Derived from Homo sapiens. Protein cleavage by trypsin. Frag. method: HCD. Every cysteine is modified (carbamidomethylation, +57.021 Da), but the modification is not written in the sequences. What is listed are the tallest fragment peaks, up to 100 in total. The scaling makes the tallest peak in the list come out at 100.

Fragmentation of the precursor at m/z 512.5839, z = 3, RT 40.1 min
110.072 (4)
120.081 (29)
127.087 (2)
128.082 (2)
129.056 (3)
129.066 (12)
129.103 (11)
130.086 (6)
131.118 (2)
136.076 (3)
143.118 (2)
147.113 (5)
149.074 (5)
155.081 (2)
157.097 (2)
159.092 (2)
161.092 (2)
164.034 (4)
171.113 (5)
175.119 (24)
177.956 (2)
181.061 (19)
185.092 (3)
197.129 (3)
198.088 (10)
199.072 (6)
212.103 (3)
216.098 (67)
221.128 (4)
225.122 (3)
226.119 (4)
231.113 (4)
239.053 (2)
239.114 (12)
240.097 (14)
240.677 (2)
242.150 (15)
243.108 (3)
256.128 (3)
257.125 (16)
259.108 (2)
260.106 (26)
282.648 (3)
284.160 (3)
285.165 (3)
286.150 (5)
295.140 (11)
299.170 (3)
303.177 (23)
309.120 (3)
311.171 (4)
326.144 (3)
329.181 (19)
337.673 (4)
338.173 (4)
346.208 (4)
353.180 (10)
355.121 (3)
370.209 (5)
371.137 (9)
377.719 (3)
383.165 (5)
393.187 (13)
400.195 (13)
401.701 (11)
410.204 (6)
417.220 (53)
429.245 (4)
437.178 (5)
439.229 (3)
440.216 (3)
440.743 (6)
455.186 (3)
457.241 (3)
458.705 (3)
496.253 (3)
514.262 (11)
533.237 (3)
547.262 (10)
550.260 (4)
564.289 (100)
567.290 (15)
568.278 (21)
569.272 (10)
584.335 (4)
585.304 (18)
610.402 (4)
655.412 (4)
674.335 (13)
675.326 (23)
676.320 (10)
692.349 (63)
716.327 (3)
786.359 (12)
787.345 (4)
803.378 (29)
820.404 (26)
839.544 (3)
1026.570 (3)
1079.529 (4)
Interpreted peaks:
175.119  y1 +R
303.177  y2 +Q
417.220  y3 +N
564.289  y4 +F
282.648  y4²⁺
692.349  y5 +Q
820.404  y6 +Q
216.098  b2 +SQ
329.181  b3 +L
457.241  b4 +Q
514.262  b5 +G
585.304  b6 +A
285.165  y2-H2O
286.150  y2-NH3
400.195  y3-NH3
547.262  y4-NH3
675.326  y5-NH3
803.378  y6-NH3
198.088  b2-H2O
199.072  b2-NH3
311.171  b3-H2O
439.229  b4-H2O
440.216  b4-NH3
496.253  b5-H2O
567.290  b6-H2O
568.278  b6-NH3
429.245  a4
129.066  int. GA
242.150  int. QL
243.108  int. NQ
257.125  int. QQ
260.106  int. MQ
299.170  int. LQG
370.209  int. QLQ
120.081  imm F
Peptide matches:
1) SQLQGAMQQFNQR, 99%
Elemental formula: C63H102N22O21S; Precursor mass error: -0.8 ppm; Bonds covered: 11 of 12; Taxon: Homo sapiens; Precursor neutral mass: 1534.730 Da; Order taken from the database: S1-Q2